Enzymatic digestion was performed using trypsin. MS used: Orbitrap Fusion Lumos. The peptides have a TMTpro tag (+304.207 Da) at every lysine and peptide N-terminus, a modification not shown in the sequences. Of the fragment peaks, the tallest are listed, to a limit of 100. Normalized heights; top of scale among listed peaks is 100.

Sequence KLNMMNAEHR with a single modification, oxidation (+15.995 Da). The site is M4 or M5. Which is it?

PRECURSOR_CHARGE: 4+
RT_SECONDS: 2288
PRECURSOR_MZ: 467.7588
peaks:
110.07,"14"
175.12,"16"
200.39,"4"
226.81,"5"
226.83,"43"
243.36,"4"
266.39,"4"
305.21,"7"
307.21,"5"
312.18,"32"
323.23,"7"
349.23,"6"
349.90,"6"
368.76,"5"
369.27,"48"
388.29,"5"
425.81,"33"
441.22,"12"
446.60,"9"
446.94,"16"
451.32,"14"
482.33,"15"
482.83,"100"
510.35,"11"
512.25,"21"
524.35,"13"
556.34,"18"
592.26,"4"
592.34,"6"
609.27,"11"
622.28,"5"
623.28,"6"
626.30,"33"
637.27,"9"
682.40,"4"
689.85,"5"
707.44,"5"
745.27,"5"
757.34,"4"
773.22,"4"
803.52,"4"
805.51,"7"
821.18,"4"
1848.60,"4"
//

M4, not M5, is consistent with b4++ at 556.34 and y6+ at 757.34. The modification resides on M4; written in full, KLNM(ox)MNAEHR.

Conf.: 99%
Matched peaks: 175.12: y1+ +R | 312.18: y2+ +H | 441.22: y3+ +E | 512.25: y4+ +A | 626.30: y5+ +N | 757.34: y6+ +M | 369.27: b1++ +K | 425.81: b2++ +L | 482.83: b3++ +N | 556.34: b4++ +M(ox) | 609.27: y5-NH3+ | 110.07: imm. H | 305.21: whole tag